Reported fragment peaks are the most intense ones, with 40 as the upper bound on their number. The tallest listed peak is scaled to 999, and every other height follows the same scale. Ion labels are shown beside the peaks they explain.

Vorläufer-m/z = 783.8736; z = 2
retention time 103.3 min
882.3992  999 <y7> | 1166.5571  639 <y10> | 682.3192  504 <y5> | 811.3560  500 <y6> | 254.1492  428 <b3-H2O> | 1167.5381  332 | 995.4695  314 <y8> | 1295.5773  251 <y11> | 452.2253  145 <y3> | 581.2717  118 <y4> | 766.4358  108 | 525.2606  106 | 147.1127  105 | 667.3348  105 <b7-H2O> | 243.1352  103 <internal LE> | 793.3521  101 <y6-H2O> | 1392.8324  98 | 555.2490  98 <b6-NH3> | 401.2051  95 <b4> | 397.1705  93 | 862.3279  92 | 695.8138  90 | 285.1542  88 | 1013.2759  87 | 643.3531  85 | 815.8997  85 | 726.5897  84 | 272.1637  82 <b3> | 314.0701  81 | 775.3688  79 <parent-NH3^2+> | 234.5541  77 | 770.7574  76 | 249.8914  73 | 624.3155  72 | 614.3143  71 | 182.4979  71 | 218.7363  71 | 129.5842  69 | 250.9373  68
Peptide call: ASLEGNLAETENRY
Match confidence: near certain
Modifications: none; Molecular formula: C65H103N19O26; Calculated monoisotopic mass: 1565.7322 Da; Intensity explained: 68%; Bond coverage: 8 of 13; Protein's organism: Homo sapiens; Neutral mass: 1565.733 Da

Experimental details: Species of origin: Homo sapiens. Recorded for this sample: material: colorectal tissue, microdissected cells (FFPE); clinical group: cancer. Acquired with HCD fragmentation.